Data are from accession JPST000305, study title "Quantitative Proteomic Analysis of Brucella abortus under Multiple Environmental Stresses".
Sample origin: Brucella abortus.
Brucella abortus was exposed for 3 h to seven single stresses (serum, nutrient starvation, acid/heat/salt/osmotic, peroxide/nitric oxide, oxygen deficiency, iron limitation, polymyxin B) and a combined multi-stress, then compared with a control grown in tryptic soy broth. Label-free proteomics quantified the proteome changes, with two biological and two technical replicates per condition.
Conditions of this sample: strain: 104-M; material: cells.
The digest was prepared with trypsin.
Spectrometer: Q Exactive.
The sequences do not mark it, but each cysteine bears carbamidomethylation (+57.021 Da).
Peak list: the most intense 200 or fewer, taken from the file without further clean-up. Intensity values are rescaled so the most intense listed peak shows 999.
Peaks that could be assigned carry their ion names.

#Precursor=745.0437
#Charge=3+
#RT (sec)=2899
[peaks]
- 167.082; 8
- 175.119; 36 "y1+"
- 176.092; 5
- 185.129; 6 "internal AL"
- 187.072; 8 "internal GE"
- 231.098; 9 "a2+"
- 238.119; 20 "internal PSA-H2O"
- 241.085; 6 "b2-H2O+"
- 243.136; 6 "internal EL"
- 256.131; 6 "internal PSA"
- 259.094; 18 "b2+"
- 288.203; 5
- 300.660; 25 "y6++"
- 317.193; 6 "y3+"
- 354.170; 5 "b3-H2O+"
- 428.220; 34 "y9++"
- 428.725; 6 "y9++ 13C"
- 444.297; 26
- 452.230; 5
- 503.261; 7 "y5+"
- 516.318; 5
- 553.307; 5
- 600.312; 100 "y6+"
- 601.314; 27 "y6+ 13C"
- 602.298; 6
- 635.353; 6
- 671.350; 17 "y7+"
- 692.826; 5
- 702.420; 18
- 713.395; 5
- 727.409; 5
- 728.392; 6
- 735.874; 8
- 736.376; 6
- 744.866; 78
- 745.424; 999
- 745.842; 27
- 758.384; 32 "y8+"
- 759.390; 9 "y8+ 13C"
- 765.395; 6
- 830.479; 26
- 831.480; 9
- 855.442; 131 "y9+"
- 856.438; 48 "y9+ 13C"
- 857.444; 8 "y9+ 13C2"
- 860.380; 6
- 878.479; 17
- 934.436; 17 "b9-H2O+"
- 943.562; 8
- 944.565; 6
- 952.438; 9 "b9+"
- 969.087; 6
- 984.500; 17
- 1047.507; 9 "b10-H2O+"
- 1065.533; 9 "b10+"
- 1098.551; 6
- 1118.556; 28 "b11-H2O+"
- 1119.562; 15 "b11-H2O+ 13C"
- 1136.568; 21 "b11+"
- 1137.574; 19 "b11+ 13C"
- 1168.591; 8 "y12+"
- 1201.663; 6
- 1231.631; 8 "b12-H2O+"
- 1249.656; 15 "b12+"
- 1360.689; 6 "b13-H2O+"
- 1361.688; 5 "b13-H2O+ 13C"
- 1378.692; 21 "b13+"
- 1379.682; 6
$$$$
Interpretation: EELESGVHALALEPSAPGEAAR
Confidence: very strong, 99%
Modified residues: none
Matched intensity: 36%
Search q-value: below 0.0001
Protein's organism: Brucella abortus
Order not shown by the fragments: L3-A9, G18-E19